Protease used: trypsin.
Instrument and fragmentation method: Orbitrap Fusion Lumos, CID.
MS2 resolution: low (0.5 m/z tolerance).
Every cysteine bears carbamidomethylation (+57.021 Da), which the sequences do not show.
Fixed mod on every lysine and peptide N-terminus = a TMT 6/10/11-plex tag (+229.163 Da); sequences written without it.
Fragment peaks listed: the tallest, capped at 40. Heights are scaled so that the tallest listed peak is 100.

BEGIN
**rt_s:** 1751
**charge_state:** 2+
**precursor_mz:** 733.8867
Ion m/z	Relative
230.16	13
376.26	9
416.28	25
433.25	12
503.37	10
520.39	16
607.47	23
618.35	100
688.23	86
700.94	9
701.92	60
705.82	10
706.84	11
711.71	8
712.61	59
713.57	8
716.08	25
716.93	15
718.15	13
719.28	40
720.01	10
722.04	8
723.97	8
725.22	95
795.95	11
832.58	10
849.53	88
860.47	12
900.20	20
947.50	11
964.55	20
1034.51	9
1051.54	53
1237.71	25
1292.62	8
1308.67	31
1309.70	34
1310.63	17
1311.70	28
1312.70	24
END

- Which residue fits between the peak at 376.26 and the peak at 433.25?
  The residue mass of glycine (G) is 57.02, which matches the gap of 56.99.

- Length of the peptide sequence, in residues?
  Peptide length = 9 residues.

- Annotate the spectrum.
  376.26 [y1+], 433.25 [y2+], 520.39 [y3+], 607.47 [y4+], 849.53 [y6+], 964.55 [y7+], 1051.54 [y8+], 416.28 [b1+], 503.37 [b2+], 618.35 [b3+], 860.47 [b5+], 947.50 [b6+], 1034.51 [b7+], 725.22 [precursor-H2O++]

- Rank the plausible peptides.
  WSDNQSSGK
Assignment confidence: 99%
Not ruled out: none found

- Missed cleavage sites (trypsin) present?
  No site was missed.

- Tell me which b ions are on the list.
  b1, b2, b3, b5, b6 and b7.